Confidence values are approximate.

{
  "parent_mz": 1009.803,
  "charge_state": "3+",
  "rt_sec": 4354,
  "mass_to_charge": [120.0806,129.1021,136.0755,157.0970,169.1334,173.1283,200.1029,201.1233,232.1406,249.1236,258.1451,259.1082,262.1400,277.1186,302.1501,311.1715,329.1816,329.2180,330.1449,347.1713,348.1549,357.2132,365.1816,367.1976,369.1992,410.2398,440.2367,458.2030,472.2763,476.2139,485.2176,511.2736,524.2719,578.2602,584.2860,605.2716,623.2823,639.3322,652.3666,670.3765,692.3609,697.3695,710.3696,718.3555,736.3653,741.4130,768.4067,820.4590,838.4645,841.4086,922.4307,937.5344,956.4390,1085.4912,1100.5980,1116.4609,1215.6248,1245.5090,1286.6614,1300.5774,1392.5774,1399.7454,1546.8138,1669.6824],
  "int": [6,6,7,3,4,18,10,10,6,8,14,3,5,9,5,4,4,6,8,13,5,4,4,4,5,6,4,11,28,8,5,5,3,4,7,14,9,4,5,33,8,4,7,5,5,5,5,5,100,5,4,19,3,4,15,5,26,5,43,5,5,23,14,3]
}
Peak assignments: 232.1406 y2 +GR, 369.1992 y3 +H, 440.2367 y4 +A, 511.2736 y5 +A, 639.3322 y6 +Q, 710.3696 y7 +A, 956.4390 y9 +DM, 1116.4609 y10 +C[Carbamidomethyl], 1245.5090 y11 +E, 1392.5774 y12 +F, 1669.6824 y14 +NY, 1300.5774 y23 2+, 201.1233 b2 +TV, 258.1451 b3 +G, 357.2132 b4 +V, 347.1713 y7-NH3 2+, 410.2398 b5-H2O, 173.1283 a2, 329.2180 a4, 485.2176 int. PVGC[Carbamidomethyl]A, 584.2860 int. PVGC[Carbamidomethyl]AV, 120.0806 imm F, 136.0755 imm Y
Peptide call: TVGVAPVGC[Carbamidomethyl]AVLAYNYFEC[Carbamidomethyl]DMAQAAHGR
Certainty: 0.99
Mods: carbamidomethylation on C9 and carbamidomethylation on C19 | Calculated monoisotopic mass: 3026.3837 Da | Matched intensity: 24% | Bonds covered: 15 of 27 | Species: Dehalobacter restrictus | Neutral mass: 3026.387 Da | Residues the ladder does not order: T1-V2, P6-Y14, N15-Y16, D20-M21, G27-R28

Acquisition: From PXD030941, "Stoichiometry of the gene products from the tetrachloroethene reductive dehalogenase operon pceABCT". organism=Dehalobacter restrictus. Protease used: trypsin. Measured on Orbitrap Exploris 480 (HCD).